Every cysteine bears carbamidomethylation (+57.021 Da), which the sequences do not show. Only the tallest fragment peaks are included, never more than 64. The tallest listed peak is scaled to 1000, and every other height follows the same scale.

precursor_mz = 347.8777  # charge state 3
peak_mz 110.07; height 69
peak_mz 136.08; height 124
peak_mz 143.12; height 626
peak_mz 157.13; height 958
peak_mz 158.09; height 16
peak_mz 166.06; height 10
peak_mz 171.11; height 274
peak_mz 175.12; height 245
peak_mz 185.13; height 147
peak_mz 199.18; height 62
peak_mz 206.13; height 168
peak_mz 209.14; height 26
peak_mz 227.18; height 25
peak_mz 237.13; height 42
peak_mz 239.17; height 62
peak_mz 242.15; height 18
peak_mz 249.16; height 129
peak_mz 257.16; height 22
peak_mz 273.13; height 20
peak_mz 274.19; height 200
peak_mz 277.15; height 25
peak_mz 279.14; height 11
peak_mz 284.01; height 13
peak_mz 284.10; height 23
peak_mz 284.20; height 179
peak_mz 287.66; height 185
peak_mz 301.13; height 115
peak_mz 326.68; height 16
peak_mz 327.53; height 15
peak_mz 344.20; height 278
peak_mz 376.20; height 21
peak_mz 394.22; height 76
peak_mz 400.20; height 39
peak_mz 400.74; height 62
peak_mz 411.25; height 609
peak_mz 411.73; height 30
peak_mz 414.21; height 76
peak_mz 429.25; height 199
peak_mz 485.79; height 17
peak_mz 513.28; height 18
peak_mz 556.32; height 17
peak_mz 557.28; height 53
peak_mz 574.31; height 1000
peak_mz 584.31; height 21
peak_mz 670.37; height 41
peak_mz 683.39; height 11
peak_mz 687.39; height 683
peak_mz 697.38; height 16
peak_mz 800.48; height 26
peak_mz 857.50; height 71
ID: ALGLLYHVR [near certain, 99%]
PTMs: none
Calculated mass: 1040.6131 Da
Precursor mass error: -1.8 ppm
Intensity explained: 96%
Bonds covered: 8 of 8
Source protein: Coatomer subunit gamma-1 (COPG1, Q9Y678)
Observed mass: 1040.611 Da
Order taken from the database: none
Annotation: 175.12 y1; 274.19 y2; 411.25 y3; 206.13 y3²⁺; 574.31 y4; 287.66 y4²⁺; 687.39 y5; 344.20 y5²⁺; 800.48 y6; 400.74 y6²⁺; 857.50 y7; 429.25 y7²⁺; 485.79 y8²⁺; 185.13 b2; 242.15 b3; 158.09 y1-NH3; 257.16 y2-NH3; 394.22 y3-NH3; 557.28 y4-NH3; 279.14 y4-NH3²⁺; 670.37 y5-NH3; 157.13 a2; 143.12 internal LG-CO; 171.11 internal LG; 199.18 internal LL-CO; 209.14 internal HV-CO; 227.18 internal LL; 237.13 internal HV; 249.16 internal LY-CO; 273.13 internal YH-CO; 277.15 internal LY; 284.20 internal LGL; 301.13 internal YH; 400.20 internal YHV; 414.21 internal LYH; 513.28 internal LYHV; 110.07 immonium H; 136.08 immonium Y

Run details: Species sampled: Homo sapiens. Tandem mass spectra were obtained by HCD.